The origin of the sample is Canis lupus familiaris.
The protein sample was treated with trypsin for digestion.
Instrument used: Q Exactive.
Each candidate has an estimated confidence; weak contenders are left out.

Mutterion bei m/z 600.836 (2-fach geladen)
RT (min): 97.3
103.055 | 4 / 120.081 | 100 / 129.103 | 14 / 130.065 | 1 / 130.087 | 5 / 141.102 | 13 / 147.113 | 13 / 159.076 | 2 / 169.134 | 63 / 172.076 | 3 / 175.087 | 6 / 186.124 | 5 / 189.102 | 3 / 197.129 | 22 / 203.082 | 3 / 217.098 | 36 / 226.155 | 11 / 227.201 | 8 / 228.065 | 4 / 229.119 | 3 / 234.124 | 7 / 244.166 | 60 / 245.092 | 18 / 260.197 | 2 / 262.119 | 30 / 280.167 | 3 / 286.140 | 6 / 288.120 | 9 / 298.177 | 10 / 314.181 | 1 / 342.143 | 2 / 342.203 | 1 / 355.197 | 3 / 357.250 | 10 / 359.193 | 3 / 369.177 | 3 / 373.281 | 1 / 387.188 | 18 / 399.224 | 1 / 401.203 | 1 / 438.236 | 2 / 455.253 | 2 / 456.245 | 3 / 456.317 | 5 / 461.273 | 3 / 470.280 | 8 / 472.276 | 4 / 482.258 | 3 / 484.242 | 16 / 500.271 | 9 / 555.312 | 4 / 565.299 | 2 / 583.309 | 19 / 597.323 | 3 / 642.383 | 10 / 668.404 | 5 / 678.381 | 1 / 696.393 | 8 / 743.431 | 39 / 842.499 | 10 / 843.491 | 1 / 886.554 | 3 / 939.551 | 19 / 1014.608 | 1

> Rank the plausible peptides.
FNPVTGEVLPK
Estimated probability: 99%

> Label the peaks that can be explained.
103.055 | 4 ? / 120.081 | 100 imm. F / 129.103 | 14 y1-H2O / 130.065 | 1 ? / 130.087 | 5 y1-NH3 / 141.102 | 13 ? / 147.113 | 13 y1 / 159.076 | 2 internal-TG / 169.134 | 63 internal-PV-CO / 172.076 | 3 ? / 175.087 | 6 ? / 186.124 | 5 ? / 189.102 | 3 ? / 197.129 | 22 internal-PV / 203.082 | 3 ? / 217.098 | 36 ? / 226.155 | 11 y2-H2O / 227.201 | 8 ? / 228.065 | 4 ? / 229.119 | 3 internal-EV / 234.124 | 7 a2 / 244.166 | 60 y2 / 245.092 | 18 b2-NH3 / 260.197 | 2 ? / 262.119 | 30 b2 / 280.167 | 3 internal-PVT-H2O / 286.140 | 6 internal-GEV / 288.120 | 9 internal-TGE / 298.177 | 10 internal-PVT / 314.181 | 1 ? / 342.143 | 2 b3-NH3 / 342.203 | 1 internal-EVL / 355.197 | 3 internal-PVTG / 357.250 | 10 y3 / 359.193 | 3 ? / 369.177 | 3 ? / 373.281 | 1 ? / 387.188 | 18 internal-VTGE / 399.224 | 1 internal-GEVL / 401.203 | 1 ? / 438.236 | 2 ? / 455.253 | 2 ? / 456.245 | 3 ? / 456.317 | 5 y4 / 461.273 | 3 y9-H2O 2+ / 470.280 | 8 y9 2+ / 472.276 | 4 ? / 482.258 | 3 ? / 484.242 | 16 internal-PVTGE / 500.271 | 9 ? / 555.312 | 4 ? / 565.299 | 2 ? / 583.309 | 19 internal-PVTGEV / 597.323 | 3 ? / 642.383 | 10 y6 / 668.404 | 5 ? / 678.381 | 1 ? / 696.393 | 8 ? / 743.431 | 39 y7 / 842.499 | 10 y8 / 843.491 | 1 ? / 886.554 | 3 ? / 939.551 | 19 y9 / 1014.608 | 1 ?

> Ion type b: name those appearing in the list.
b2.